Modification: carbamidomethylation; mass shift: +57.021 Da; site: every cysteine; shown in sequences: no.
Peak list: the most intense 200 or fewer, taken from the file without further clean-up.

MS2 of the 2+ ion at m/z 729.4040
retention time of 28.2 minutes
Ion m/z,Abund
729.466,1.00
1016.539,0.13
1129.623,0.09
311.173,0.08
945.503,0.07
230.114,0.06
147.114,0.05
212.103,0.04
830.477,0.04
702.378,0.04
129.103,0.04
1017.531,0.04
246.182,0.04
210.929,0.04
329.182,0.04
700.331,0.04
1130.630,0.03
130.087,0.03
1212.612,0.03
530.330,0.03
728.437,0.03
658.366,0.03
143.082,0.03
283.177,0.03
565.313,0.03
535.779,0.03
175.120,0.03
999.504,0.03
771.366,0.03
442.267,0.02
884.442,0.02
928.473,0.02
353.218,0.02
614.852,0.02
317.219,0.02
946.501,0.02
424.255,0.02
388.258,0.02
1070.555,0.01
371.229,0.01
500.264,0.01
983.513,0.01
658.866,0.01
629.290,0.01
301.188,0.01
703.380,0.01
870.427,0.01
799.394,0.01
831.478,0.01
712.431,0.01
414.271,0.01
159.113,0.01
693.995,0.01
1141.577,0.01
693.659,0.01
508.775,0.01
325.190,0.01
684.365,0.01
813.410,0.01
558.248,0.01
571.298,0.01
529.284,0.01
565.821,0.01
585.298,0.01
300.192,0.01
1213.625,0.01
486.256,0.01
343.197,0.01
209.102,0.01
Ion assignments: 147.114 [y1 +K], 246.182 [y2 +V], 317.219 [y3 +A], 388.258 [y4 +A], 530.330 [y6 +AA], 702.378 [y8 +GD], 830.477 [y9 +K], 945.503 [y10 +D], 1016.539 [y11 +A], 508.775 [y11(2+)], 1129.623 [y12 +L], 565.313 [y12(2+)], 614.852 [y13(2+) +V], 658.366 [y14(2+) +S], 143.082 [b2 +AA], 230.114 [b3 +S], 329.182 [b4 +V], 442.267 [b5 +L], 928.473 [b10], 999.504 [b11 +A], 500.264 [b11(2+)], 1070.555 [b12 +A], 535.779 [b12(2+)], 1141.577 [b13 +A], 571.298 [b13(2+)], 1212.612 [b14 +A], 129.103 [y1-18], 130.087 [y1-17], 300.192 [y3-17], 371.229 [y4-17], 684.365 [y8-18], 212.103 [b3-18], 311.173 [b4-18], 424.255 [b5-18], 301.188 [a4], 414.271 [a5], 565.821 [y12(2+) iso1], 658.866 [y14(2+) iso1], 703.380 [y8 iso1], 831.478 [y9 iso1], 946.501 [y10 iso1], 1130.630 [y12 iso1], 1213.625 [b14 iso1]
Matches:
1. AASVLADKGDAAAAVK - 99%
Modifications: none
Precursor mass error: +3.4 ppm
Share of listed intensity explained: 48%
Backbone bonds with an ion: 13 of 15
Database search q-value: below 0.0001
Protein's organism: Brucella abortus
Neutral mass: 1456.793 Da
Order not shown by the fragments: G9-D10

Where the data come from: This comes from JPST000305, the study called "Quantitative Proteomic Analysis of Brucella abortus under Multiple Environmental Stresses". The sample was sourced from Brucella abortus. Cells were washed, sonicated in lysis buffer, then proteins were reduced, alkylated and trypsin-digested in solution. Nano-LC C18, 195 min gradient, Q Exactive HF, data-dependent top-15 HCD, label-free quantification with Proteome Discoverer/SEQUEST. Experimental condition: strain: 104-M; material: cells. Digestion protease: trypsin.